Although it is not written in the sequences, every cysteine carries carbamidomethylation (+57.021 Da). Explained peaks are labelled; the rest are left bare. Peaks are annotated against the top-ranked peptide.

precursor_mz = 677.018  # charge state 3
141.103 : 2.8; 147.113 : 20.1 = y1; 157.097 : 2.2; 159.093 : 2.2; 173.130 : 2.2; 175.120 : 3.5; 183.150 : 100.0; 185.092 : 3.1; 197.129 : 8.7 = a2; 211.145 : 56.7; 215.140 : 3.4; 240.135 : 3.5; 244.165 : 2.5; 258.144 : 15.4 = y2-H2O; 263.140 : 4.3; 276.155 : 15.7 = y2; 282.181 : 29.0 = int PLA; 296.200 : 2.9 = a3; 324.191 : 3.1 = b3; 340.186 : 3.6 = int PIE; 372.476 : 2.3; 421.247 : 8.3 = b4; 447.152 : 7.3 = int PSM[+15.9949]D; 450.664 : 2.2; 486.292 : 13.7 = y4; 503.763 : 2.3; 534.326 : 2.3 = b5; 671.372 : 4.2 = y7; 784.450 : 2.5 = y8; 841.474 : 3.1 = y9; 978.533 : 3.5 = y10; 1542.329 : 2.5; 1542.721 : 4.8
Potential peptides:
1) [-17.0265]-QLVPLAPSM[+15.9949]DHGLGGAPIEK - firm, 99%
Mods: cyclisation to pyroglutamate on the N-terminus and oxidation on M9
Chemical formula: C90H145N23O28S
Calculated monoisotopic mass: 2028.0350 Da
Cleavages seen: 10 of 19
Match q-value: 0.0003
From protein: non-specific serine/threonine protein kinase (SMACR_02237, A0A8S8ZFS3)
Protein positions: 680-699

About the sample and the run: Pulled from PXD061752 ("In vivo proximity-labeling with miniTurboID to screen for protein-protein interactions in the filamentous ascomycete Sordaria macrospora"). Species sampled: Sordaria macrospora. Recorded for this sample: material: mycelium, biotin affinity-enriched proteins; medium: Biomalt maize medium. The peptides come from proteins digested with trypsin. Recorded on Q Exactive HF. Multiply charged fragments may be listed at their singly charged m/z, since the data were charge-deconvoluted.